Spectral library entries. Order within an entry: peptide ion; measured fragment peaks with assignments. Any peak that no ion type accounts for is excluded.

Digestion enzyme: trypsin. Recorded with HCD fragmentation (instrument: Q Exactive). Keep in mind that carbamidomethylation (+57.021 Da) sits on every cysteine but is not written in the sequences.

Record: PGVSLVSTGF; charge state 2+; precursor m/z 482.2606
120.081 = 100 (imm F);
155.081 = 8 (b(2));
166.087 = 29 (y(1));
223.108 = 25 (y(2));
226.156 = 4 (a(3));
254.151 = 11 (b(3));
323.172 = 5 (b(4)-H2O);
324.158 = 2 (y(3));
341.184 = 6 (b(4));
393.178 = 2 (y(4)-H2O);
426.274 = 5 (a(5));
436.254 = 8 (b(5)-H2O);
454.269 = 19 (b(5));
553.337 = 4 (b(6))
Estimated confidence: 99%

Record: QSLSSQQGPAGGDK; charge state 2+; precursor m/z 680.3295
101.071 = 18 (a(1));
129.103 = 28 (y(1)-H2O);
130.087 = 10 (y(1)-NH3);
147.113 = 31 (y(1));
188.103 = 16 (a(2));
198.088 = 20 (b(2)-H2O);
199.072 = 10 (b(2)-NH3);
216.098 = 40 (b(2));
262.140 = 12 (y(2));
311.172 = 19 (b(3)-H2O);
312.154 = 15 (b(3)-NH3);
319.162 = 11 (y(3));
329.182 = 18 (b(3));
376.184 = 36 (y(4));
398.207 = 8 (b(4)-H2O);
399.189 = 17 (b(4)-NH3);
544.274 = 34 (y(6));
601.295 = 79 (y(7));
671.325 = 100 (precursor-H2O^2+);
711.341 = 7 (y(8)-H2O);
712.328 = 34 (y(8)-NH3);
729.353 = 22 (y(8));
799.364 = 8 (b(8)-NH3);
840.386 = 19 (y(9)-NH3);
857.412 = 17 (y(9));
944.445 = 45 (y(10));
1031.478 = 65 (y(11));
1144.562 = 29 (y(12));
1231.592 = 13 (y(13))
Estimated confidence: 99%